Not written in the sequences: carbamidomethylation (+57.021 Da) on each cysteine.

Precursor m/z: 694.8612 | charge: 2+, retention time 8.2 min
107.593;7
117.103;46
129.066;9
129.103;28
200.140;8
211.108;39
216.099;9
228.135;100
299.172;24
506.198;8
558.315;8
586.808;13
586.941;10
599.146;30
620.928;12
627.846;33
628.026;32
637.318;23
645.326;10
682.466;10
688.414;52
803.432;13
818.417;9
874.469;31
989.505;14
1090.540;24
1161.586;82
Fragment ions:
- y(1)-H2O+, 129.103
- a(2)+, 200.140
- b(2)-NH3+, 211.108
- b(2)+, 228.135
- b(3)+, 299.172
- y(12)++, 645.326
- y(6)+, 688.414
- y(7)+, 803.432
- y(8)+, 874.469
- y(9)+, 989.505
- y(10)+, 1090.540
- y(11)+, 1161.586
Peptide: VQATDADTGLNRK (very strong, 99%)
Calculated monoisotopic mass: 1387.7056 Da | Precursor error: +1.6 ppm | Matched intensity: 62% | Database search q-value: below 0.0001 | Protein's organism: Mus musculus

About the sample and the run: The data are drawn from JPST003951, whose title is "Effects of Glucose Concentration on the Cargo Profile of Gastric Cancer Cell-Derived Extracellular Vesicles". In terms of species, the sample is from Mus musculus. The sample: strain: GAN-KP gastric cancer cells; material: extracellular vesicles from conditioned medium. Peptides were generated by digestion with trypsin. MS instrument: Q Exactive.